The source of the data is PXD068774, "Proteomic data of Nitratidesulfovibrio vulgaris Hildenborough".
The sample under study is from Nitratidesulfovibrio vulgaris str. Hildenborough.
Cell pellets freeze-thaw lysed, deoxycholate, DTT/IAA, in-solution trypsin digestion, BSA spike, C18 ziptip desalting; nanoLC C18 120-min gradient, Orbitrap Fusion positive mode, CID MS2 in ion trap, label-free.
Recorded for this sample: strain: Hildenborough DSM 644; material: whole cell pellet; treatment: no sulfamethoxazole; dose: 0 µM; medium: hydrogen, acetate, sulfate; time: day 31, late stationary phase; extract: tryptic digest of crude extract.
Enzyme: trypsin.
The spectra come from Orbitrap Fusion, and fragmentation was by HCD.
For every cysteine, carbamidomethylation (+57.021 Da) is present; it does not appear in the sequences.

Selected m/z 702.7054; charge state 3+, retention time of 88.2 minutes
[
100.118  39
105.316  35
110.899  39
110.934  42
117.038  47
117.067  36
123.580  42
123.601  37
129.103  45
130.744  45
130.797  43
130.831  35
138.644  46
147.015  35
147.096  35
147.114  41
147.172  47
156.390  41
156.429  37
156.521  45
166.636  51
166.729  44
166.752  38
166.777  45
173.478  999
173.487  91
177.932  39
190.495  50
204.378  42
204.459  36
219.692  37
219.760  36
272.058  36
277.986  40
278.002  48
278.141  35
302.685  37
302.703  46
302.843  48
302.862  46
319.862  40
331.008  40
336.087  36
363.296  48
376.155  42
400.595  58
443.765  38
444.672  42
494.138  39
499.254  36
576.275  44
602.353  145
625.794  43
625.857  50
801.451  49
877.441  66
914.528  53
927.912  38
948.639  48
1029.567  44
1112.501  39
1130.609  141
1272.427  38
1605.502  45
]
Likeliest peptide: MPHVQGQVVGGATEIPTKEK - 60%
Precursor neutral mass: 2105.094 Da
Fragment matches: {"602.353": "y5", "1130.609": "y11", "877.441": "b8", "129.103": "y1-H2O", "147.114": "y1"}